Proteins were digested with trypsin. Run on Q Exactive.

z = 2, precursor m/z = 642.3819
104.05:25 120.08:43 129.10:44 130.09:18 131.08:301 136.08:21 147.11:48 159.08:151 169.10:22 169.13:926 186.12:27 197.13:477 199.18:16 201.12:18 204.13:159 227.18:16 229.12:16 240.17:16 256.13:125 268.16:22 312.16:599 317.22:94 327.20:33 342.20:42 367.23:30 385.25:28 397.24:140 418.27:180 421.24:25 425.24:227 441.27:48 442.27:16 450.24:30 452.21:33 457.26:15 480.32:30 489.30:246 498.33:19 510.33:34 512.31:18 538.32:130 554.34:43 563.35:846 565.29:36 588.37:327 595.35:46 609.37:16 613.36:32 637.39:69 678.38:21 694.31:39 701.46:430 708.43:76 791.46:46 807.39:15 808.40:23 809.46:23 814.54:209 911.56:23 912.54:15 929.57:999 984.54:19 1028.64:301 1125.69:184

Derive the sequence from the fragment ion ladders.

Given a precursor m/z of 642.3819 and a charge of 2+, the neutral mass equals 1282.749 Da.

Stepping through the y ions from the C-terminus, beginning from water plus a proton (19.018):
y1 147.11: +128.09 = K
y2 204.13: +57.02 = G
y3 317.22: +113.09 = L/I
y4 418.27: +101.05 = T
y5 489.30: +71.03 = A
y6 588.37: +99.07 = V
y7 701.46: +113.09 = L/I
y8 814.54: +113.08 = L/I
y9 929.57: +115.03 = D
y10 1028.64: +99.07 = V
y11 1125.69: +97.05 = P
Final y -> MH+: 158.07 = a gap that may be A + S, or G + T (this step gives no order)

The b series goes from the N-terminus, and its starting value is a proton (1.007):
b2 159.08: +158.07 = a gap that may be A + S, or G + T (this step gives no order)
b3 256.13: +97.05 = P

Result: <158.07>PVDLLVATLGK, incomplete where a mass is shown. L = Leu or Ile.

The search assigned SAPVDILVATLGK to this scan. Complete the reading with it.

158.07: SA, 158.069 by calculation
The whole peptide comes to 1282.750 Da, against 1282.749 measured.

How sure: firm, 99%
Labelled peaks:
y1-H2O 129.10
y1-NH3 130.09
a2 131.08
y1 147.11
b2 159.08
int. AP 169.10
int. PV-CO 169.13
y2-H2O 186.12
int. PV 197.13
int. IL-CO 199.18
int. DI-CO 201.12
y2 204.13
int. IL 227.18
int. DI 229.12
b3 256.13
int. APV 268.16
int. PVD 312.16
y3 317.22
int. DIL 342.20
int. LVAT 385.25
y4 418.27
int. PVDI 425.24
int. VDIL 441.27
b5-H2O 452.21
y5 489.30
int. PVDIL 538.32
y11-H2O++ 554.34
y11++ 563.35
y6 588.37
int. PVDILV 637.39
b7-H2O 678.38
y7 701.46
y8 814.54
y9-H2O 911.56
y9-NH3 912.54
y9 929.57
y10 1028.64
y11 1125.69